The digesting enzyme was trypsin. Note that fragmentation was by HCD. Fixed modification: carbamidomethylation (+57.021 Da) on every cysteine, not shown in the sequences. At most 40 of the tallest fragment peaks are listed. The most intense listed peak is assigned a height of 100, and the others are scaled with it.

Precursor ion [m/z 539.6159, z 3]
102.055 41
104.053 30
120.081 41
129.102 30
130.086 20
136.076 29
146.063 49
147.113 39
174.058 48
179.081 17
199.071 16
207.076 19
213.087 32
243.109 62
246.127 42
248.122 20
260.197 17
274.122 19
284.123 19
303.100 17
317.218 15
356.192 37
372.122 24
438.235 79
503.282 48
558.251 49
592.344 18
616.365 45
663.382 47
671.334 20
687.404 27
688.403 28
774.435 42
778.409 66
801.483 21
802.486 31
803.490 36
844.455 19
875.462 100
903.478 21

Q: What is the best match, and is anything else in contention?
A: NQISDIAPDAFQGLK (99%)

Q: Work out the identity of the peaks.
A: 120.081 Imm-F | 129.102 y1-H2O | 130.086 y1-NH3 | 147.113 y1 | 213.087 PD internal | 243.109 b2 | 260.197 y2 | 284.123 APD internal | 317.218 y3 | 356.192 b3 | 438.235 y8²⁺ | 558.251 b5 | 592.344 y5 | 663.382 y6 | 671.334 b6 | 778.409 y7 | 875.462 y8